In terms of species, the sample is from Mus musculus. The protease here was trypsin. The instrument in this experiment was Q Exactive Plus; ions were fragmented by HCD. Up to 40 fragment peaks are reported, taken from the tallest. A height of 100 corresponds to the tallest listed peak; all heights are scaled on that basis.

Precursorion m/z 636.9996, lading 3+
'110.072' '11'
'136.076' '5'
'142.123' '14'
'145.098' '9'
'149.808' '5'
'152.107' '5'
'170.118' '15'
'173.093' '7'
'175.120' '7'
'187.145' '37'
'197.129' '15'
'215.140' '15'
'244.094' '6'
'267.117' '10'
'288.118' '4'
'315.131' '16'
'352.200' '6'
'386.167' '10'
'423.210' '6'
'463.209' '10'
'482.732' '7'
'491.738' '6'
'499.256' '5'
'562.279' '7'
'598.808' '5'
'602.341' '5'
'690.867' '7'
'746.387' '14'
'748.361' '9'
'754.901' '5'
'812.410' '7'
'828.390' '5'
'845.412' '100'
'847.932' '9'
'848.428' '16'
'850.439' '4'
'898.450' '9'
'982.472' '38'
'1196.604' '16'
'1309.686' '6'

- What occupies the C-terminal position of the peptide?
  Arginine, symbol R.

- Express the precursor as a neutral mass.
  In daltons, 1907.977, from (m/z − 1.00728) × 3.

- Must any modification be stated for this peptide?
  Yes. Modification(s): hydroxyisobutyrylation on K8 and carbamidomethylation on C13.

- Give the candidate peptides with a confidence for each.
  ITADQALK[hydroxyisobutyryl]HPWVC[Carbamidomethyl]QR
Probability: 0.90

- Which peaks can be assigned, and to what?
  175.120 → y1
463.209 → y3
562.279 → y4
748.361 → y5
845.412 → y6
423.210 → y6++
982.472 → y7
491.738 → y7++
1196.604 → y8
598.808 → y8++
1309.686 → y9
690.867 → y10++
754.901 → y11++
812.410 → y12++
847.932 → y13++
898.450 → y14++
215.140 → b2
828.390 → y6-NH3
746.387 → y11-NH3++
197.129 → b2-H2O
187.145 → a2
145.098 → int TA-CO
173.093 → int TA
244.094 → int DQ
288.118 → int TAD
315.131 → int ADQ
352.200 → int K[hydroxyisobutyryl]H
386.167 → int ADQA
110.072 → imm. H
848.428 → y13++ M+1

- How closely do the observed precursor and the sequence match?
  Calculated m/z: 636.9965; error: +4.9 ppm.

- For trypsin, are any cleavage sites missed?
  Missed sites: 0.

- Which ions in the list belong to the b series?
  b2.

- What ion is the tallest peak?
  The ion at m/z 845.412 is y6, corresponding to the last 6 residues (PWVCQR), charge 1+.